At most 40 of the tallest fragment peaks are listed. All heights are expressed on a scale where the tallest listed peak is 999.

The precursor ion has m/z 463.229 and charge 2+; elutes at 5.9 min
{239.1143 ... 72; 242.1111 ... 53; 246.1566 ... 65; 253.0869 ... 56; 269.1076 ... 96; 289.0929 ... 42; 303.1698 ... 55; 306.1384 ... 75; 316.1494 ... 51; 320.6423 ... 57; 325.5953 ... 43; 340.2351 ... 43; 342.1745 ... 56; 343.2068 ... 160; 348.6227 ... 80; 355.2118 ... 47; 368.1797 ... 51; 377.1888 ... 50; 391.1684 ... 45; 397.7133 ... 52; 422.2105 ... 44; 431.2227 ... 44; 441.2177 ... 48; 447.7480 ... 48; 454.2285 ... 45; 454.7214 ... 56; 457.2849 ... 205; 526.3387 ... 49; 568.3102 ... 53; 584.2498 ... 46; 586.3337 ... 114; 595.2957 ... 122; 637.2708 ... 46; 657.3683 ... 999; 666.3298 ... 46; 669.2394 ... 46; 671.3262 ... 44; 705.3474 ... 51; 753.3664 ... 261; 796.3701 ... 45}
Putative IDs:
1. TASAHDPAR | 99%
Matched intensity: 26%; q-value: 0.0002; Source protein: Aspartate carbamoyltransferase catalytic subunit (pyrB, Q9A5K4); Organism: Caulobacter vibrioides; Measured neutral mass: 924.443 Da; Order not fixed by the main ion series: T1-A2, H5-D6, A8-R9
Matched peaks: y2 246.1566, y3 343.2068, y5 595.2957, y6 666.3298, y7 753.3664, y7++ 377.1888, y4-NH3 441.2177, y7-H2O++ 368.1797, b3-H2O 242.1111, prec-H2O++ 454.2285, prec-NH3++ 454.7214

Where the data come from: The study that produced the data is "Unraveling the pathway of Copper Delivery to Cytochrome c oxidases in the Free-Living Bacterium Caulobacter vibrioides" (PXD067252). This one is from Caulobacter vibrioides NA1000. Cleaved with trypsin. The mass spectrometer used for acquisition was timsTOF Pro.